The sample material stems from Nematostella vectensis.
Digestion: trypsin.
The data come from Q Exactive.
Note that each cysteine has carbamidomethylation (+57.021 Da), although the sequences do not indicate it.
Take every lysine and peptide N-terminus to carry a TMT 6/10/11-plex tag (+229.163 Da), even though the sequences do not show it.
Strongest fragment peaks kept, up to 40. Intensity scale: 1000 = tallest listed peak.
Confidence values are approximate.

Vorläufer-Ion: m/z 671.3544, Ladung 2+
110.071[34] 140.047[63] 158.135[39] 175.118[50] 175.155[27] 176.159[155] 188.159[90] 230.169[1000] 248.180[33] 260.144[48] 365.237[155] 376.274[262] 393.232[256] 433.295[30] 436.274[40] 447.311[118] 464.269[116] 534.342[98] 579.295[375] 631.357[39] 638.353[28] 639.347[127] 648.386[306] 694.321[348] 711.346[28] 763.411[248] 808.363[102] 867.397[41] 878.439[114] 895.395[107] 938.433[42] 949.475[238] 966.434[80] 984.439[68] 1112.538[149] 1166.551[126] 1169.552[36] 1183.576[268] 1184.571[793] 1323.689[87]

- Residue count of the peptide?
  Its length is 8 residues.

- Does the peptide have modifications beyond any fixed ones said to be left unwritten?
  No modifications to list.

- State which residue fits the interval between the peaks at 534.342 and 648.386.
  Subtraction gives 114.044, which matches the residue mass of asparagine (N) (114.043).

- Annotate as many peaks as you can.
  230.169 = whole tag, 365.237 = a1, 376.274 = y1, 393.232 = b1, 436.274 = a2, 447.311 = y2, 464.269 = b2, 534.342 = y3, 579.295 = b3, 631.357 = y4-NH3, 648.386 = y4, 694.321 = b4, 763.411 = y5, 808.363 = b5, 867.397 = a6, 878.439 = y6, 895.395 = b6, 938.433 = a7, 949.475 = y7, 966.434 = b7

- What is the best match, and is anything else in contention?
  YADDNSAK
Conf.: secure
Next best: none

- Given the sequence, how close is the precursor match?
  The theoretical value, m/z 671.3562, yields a relative error of -2.6 ppm.

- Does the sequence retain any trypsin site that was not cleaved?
  Zero.

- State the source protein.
  RRM domain-containing protein (NEMVEDRAFT_v1g100191, A7S105), residues 168 to 175.